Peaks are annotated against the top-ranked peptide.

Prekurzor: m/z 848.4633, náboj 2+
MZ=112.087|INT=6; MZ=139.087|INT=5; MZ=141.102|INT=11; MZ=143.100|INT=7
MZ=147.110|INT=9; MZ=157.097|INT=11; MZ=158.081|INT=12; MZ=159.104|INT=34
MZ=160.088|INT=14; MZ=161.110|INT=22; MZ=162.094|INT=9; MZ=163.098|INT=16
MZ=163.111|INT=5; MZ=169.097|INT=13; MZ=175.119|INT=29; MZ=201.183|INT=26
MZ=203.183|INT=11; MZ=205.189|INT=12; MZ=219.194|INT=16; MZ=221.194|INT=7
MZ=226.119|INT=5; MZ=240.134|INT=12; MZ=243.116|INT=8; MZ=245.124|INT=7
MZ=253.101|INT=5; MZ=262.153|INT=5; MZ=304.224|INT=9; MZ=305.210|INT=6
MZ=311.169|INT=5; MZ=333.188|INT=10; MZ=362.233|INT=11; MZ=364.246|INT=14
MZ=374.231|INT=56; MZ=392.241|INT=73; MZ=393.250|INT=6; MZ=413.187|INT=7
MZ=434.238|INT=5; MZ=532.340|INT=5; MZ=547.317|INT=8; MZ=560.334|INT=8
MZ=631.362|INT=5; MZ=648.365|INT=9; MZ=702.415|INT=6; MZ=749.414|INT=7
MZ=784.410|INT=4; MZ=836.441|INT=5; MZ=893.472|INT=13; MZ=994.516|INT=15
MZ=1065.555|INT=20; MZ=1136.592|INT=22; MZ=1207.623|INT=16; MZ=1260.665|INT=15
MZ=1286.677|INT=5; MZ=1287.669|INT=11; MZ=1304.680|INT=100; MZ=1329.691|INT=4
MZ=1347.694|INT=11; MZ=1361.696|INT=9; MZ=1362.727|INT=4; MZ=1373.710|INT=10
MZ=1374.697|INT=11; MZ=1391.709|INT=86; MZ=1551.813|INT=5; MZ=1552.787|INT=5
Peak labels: 175.119 (y1 +R); 262.153 (y2 +S); 333.188 (y3 +A); 434.238 (y4 +T); 547.317 (y5 +L); 648.365 (y6 +T); 749.414 (y7 +T); 836.441 (y8 +S); 893.472 (y9 +G); 994.516 (y10 +T); 1065.555 (y11 +A); 1136.592 (y12 +A); 1207.623 (y13 +A); 1304.680 (y14 +P); 392.241 (b1 +(itraq8)-S); 560.334 (b3 +PA); 631.362 (b4 +A); 702.415 (b5 +A); 245.124 (y2-NH3); 1286.677 (y14-H2O); 1287.669 (y14-NH3); 364.246 (a1); 532.340 (a3); 141.102 (int. PA-CO); 169.097 (int. PA); 240.134 (int. PAA); 311.169 (int. PAAA); 112.087 (immonium R-NH3); 305.210 (tag ion)
Assignment: (itraq8)-SPAAATGSTTLTASR [99%]
Formula: C63[13C]7H122N21[15N]O26; Monoisotopic mass: 1694.9106 Da; Matched intensity: 48%; Taxon: Phaeodactylum tricornutum; Order taken from the database: none

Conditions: The origin of the sample is Phaeodactylum tricornutum. The enzyme used for digestion was trypsin. The peptides were measured on LTQ Orbitrap Velos.